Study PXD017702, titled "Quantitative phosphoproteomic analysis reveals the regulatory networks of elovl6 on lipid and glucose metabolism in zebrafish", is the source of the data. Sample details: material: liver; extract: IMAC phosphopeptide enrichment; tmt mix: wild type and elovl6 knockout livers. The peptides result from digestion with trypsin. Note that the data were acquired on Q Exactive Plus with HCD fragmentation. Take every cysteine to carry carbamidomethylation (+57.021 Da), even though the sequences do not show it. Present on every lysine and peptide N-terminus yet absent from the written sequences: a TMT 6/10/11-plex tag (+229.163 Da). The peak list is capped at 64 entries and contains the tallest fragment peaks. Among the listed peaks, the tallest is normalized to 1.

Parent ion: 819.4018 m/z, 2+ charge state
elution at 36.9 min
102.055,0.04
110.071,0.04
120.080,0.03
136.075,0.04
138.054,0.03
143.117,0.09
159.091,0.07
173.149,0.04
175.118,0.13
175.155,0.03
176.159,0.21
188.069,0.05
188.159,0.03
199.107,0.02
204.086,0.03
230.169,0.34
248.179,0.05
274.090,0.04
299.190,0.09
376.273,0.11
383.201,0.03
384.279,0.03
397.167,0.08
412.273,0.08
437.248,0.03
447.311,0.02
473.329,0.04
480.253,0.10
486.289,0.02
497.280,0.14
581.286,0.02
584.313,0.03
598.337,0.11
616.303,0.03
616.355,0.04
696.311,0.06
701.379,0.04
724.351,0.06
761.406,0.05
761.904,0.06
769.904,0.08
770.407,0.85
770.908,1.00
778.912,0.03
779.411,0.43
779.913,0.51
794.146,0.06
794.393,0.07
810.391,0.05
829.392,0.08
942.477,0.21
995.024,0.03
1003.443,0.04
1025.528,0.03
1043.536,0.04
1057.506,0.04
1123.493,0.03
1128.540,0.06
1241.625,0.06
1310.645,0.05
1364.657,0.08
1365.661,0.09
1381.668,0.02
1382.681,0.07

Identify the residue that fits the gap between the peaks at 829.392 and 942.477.
The gap comes to 113.085. The residue that fits is leucine or isoleucine (L/I), residue mass 113.084.

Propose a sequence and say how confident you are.
1. S[Phospho]IADLGGMSPPQR - high, 99%

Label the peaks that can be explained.
y1: 175.118
intact tag: 230.169
y3-NH3: 383.201
b1: 397.167
b2-H3PO4: 412.273
y4-NH3: 480.253
y4: 497.280
b3: 581.286
y5: 584.313
b4-H3PO4: 598.337
b4: 696.311
precursor-H3PO4++: 770.407
precursor-H3PO4++ isotope: 770.908
precursor-H2O++: 810.391
y8: 829.392
y9: 942.477
b9-H3PO4: 1043.536
y10: 1057.506
b9-H2O: 1123.493
y11: 1128.540
y12: 1241.625

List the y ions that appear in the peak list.
y1, y4, y5, y8, y9, y10, y11 and y12.

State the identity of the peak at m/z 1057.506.
The ion observed at m/z 1057.506 is y10. It represents the last 10 residues (DLGGMSPPQR), charge 1+.

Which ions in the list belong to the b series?
b1, b3 and b4.

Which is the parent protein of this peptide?
Inactive dipeptidyl peptidase 10 isoform X2 (dpp10, A0AC58GIC8), residues 18 to 30.